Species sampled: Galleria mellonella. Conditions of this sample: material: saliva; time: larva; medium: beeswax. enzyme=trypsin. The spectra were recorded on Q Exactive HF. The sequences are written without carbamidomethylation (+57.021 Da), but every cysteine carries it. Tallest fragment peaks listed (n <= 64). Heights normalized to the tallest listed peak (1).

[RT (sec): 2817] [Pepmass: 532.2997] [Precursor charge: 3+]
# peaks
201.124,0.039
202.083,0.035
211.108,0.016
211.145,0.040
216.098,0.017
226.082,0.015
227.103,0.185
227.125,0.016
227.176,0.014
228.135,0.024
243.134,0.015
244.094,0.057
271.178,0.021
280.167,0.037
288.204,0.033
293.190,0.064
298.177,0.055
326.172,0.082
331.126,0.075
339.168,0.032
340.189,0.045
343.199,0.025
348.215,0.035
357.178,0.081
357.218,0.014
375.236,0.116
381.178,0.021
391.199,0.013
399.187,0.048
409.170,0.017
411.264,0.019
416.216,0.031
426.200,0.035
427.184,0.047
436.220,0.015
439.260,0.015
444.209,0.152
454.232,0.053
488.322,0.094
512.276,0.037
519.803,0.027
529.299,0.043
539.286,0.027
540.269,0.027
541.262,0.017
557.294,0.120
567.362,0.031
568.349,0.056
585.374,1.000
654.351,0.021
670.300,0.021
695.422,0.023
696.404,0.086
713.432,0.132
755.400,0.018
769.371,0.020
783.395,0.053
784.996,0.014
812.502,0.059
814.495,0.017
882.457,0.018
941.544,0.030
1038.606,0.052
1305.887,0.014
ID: LSNELPEVQPLSLR
Estimated probability: 0.99
Other possibilities: none found
Formula: C70H119N19O23; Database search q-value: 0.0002; Precursor neutral mass: 1593.877 Da; Residues whose order the peaks leave open: L1-S2, N3-E4, L13-R14
Ions assigned:
- 288.204: y2
- 375.236: y3
- 488.322: y4
- 585.374: y5
- 293.190: y5^2
- 713.432: y6
- 357.218: y6^2
- 812.502: y7
- 941.544: y8
- 1038.606: y9
- 519.803: y9^2
- 201.124: b2
- 444.209: b4
- 557.294: b5
- 654.351: b6
- 783.395: b7
- 882.457: b8
- 271.178: y2-17
- 567.362: y5-18
- 568.349: y5-17
- 695.422: y6-18
- 696.404: y6-17
- 348.215: y6-18^2
- 426.200: b4-18
- 427.184: b4-17
- 539.286: b5-18
- 540.269: b5-17
- 416.216: a4
- 529.299: a5
- 755.400: a7
- 202.083: int. SN
- 211.145: int. LP
- 216.098: int. NE-28
- 226.082: int. NE-18
- 227.103: int. PE
- 228.135: int. VQ
- 243.134: int. EL
- 244.094: int. NE
- 280.167: int. PLS-18
- 298.177: int. PLS
- 326.172: int. PEV
- 331.126: int. SNE
- 339.168: int. NEL-18
- 340.189: int. ELP
- 357.178: int. NEL
- 411.264: int. PLSL
- 454.232: int. NELP